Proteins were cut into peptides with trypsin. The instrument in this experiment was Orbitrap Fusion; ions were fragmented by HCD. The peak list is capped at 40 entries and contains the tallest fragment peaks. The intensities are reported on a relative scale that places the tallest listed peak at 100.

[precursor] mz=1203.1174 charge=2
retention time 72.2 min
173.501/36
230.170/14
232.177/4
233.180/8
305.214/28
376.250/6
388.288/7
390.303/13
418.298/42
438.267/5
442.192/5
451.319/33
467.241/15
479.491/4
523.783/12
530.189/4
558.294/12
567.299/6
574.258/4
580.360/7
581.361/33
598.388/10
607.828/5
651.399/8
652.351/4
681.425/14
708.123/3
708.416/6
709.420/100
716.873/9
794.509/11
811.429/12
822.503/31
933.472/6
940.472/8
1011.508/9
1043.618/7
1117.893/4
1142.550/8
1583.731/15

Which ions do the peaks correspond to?
451.319 y1 | 580.360 y2 | 651.399 y3 | 811.429 y4 | 940.472 y5 | 1011.508 y6 | 1142.550 y7 | 1583.731 y11 | 418.298 b1 | 581.361 b2 | 709.420 b3 | 822.503 b4 | 390.303 a1 | 681.425 a3 | 794.509 a4 | 442.192 int. PQTD | 305.214 intact tag

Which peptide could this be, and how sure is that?
(tmtpro)-LYQIPQTDMAEC(cam)AEK(tmtpro) (confidence 0.99)

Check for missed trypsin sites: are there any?
Zero.